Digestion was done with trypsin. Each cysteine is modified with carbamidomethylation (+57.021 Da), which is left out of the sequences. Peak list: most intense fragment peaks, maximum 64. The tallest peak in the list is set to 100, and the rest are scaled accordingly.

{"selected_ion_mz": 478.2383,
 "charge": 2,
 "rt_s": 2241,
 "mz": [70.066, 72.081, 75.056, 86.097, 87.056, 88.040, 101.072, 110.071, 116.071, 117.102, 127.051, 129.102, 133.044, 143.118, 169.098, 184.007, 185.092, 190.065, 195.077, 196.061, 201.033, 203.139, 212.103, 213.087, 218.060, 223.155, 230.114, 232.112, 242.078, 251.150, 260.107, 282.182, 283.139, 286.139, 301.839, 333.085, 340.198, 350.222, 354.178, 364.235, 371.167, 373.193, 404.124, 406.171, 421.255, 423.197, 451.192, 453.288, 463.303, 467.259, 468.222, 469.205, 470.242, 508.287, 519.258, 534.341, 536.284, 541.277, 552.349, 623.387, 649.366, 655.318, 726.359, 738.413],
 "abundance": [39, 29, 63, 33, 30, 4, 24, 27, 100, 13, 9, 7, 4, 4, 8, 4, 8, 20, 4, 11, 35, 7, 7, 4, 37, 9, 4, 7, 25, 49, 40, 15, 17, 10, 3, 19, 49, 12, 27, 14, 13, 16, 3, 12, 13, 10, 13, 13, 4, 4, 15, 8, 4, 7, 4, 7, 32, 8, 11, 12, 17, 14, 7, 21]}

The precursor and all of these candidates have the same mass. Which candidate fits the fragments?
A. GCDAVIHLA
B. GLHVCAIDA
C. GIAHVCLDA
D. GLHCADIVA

A, peptide GCDAVIHLA. How many b and y ions match? 9 for A, 0 for B, 0 for C and 0 for D.

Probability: 0.99
Fragment annotation: 72.081 imm. V, 86.097 imm. L/I, 88.040 imm. D, 110.071 imm. H, 133.044 imm. C(cam), 190.065 a2, 203.139 y2, 218.060 b2, 286.139 DAV internal, 333.085 b3, 340.198 y3, 350.222 VIH internal, 364.235 IHL internal, 404.124 b4, 421.255 AVIH internal, 453.288 y4, 463.303 VIHL internal, 552.349 y5, 623.387 y6, 738.413 y7